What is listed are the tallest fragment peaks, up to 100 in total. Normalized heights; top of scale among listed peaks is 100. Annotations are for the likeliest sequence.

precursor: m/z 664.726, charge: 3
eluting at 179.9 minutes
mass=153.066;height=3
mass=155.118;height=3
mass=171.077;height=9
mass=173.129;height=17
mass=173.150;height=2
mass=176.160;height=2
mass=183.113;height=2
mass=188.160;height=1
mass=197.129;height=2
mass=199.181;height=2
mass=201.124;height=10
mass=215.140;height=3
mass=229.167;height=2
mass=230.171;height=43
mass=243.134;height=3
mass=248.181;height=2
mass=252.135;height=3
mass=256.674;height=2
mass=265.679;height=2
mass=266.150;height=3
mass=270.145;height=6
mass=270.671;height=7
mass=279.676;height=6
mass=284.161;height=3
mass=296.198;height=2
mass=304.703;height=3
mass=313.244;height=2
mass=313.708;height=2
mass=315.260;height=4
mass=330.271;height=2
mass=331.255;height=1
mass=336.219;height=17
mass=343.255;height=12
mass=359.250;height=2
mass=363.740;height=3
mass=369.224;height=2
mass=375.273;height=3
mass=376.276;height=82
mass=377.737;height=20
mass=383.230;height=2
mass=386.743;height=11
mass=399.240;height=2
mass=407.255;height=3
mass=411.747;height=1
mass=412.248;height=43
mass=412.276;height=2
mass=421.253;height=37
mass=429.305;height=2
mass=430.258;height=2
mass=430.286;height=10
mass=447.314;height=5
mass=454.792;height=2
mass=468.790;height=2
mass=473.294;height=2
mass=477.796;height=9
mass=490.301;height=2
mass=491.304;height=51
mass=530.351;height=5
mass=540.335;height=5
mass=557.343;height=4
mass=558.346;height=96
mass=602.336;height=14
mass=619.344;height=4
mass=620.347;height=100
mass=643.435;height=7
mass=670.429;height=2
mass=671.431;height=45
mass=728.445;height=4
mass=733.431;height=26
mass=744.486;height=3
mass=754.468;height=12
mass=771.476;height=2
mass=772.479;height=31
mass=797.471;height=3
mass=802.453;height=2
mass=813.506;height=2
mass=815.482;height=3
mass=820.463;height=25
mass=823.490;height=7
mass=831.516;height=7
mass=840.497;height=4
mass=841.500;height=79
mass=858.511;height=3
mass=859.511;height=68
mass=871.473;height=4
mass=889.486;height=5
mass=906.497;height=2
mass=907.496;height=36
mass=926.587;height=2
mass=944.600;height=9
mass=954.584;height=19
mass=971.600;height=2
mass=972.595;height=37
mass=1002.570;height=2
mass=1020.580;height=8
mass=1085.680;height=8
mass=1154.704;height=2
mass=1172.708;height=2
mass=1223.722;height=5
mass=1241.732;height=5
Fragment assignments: 376.276: y(1)+, 491.304: y(2)+, 620.347: y(3)+, 733.431: y(4)+, 820.463: y(5)+, 907.496: y(6)+, 1020.580: y(7)+, 343.255: b(1)+, 430.286: b(2)+, 558.346: b(3)+, 671.431: b(4)+, 772.479: b(5)+, 859.511: b(6)+, 972.595: b(7)+, 1085.680: b(8)+, 1172.708: b(9)+, 359.250: y(1)-NH3+, 473.294: y(2)-H2O+, 602.336: y(3)-H2O+, 802.453: y(5)-H2O+, 889.486: y(6)-H2O+, 1002.570: y(7)-H2O+, 412.276: b(2)-H2O+, 540.335: b(3)-H2O+, 754.468: b(5)-H2O+, 841.500: b(6)-H2O+, 954.584: b(7)-H2O+, 1154.704: b(9)-H2O+, 1241.732: b(10)-H2O+, 315.260: a(1)+, 530.351: a(3)+, 643.435: a(4)+, 744.486: a(5)+, 831.516: a(6)+, 944.600: a(7)+, 173.129: int. SL-CO, 183.113: int. SL-H2O, 197.129: int. LT-H2O, 201.124: int. SL, 215.140: int. LT, 243.134: int. IE, 230.171: cleaved tag
Peptide candidates:
1) [+229.1629]-LSQLTSLLSSIEDK[+229.1629] - very strong, 99%
Calculated monoisotopic mass: 1991.1556 Da
Matched intensity: 76%
Cleavages seen: 13 of 13
Source protein: Phosphatidylinositol 3,4,5-trisphosphate 5-phosphatase 1 (INPP5D, Q92835)
Residues: 265-278
Measured neutral mass: 1991.156 Da
Order not fixed by the main ion series: none

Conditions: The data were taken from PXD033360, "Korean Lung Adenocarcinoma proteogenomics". Source species: Homo sapiens. Cryo-pulverized tissue lysed in 8 M urea, reduced, alkylated, LysC/trypsin digested, TMT 10-plex labelled, high-pH reversed-phase fractionated (24 fractions), nanoLC C18 50 cm, 180 min gradient, Q Exactive DDA HCD. Conditions of this sample: material: lung tissue; clinical group: never-smoker lung adenocarcinoma without EGFR or ALK alteration; extract: tryptic peptides, high-pH reversed-phase fraction, global proteome; fraction: 23. The protease here was trypsin. Spectra were acquired by HCD fragmentation; the instrument was Q Exactive.